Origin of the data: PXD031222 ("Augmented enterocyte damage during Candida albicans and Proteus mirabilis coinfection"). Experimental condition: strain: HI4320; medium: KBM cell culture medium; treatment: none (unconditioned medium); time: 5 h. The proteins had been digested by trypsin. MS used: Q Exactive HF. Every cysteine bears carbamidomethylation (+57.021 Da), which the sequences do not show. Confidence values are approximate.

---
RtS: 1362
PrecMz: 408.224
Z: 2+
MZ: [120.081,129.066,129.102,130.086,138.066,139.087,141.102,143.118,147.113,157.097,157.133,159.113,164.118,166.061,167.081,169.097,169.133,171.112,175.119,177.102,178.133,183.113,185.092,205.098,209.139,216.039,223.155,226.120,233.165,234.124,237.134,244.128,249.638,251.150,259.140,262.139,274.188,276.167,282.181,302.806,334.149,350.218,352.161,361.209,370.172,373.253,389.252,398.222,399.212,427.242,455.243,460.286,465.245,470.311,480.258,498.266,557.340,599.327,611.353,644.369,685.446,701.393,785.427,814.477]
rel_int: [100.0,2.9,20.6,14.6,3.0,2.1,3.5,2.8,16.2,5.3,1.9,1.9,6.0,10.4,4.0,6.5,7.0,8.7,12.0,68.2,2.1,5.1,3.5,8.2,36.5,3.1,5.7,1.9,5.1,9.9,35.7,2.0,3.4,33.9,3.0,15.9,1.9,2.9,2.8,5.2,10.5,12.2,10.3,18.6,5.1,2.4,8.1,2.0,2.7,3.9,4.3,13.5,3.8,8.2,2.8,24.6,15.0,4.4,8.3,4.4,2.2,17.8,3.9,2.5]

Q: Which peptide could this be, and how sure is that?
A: {"GFIHVDK": 0.99}

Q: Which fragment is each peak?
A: Imm-F = 120.081; y1-H2O = 129.102; y1-NH3 = 130.086; y1 = 147.113; a2 = 177.102; b2 = 205.098; internal HV-CO = 209.139; internal IH-CO = 223.155; internal HV = 237.134; y2-H2O = 244.128; y4++ = 249.638; internal IH = 251.150; y2 = 262.139; internal IHV = 350.218; internal HVD = 352.161; y3 = 361.209; internal FIH = 398.222; a4 = 427.242; b4 = 455.243; internal IHVD = 465.245; y4-H2O = 480.258; y4 = 498.266; y5 = 611.353
Probably mixed in: IGSPAITR, 2+, precursor 407.74. Ions: b2 = 171.112; y1 = 175.119; y2 = 276.167; y3 = 389.252; y4 = 460.286; y5 = 557.340; y6 = 644.369; y7 = 701.393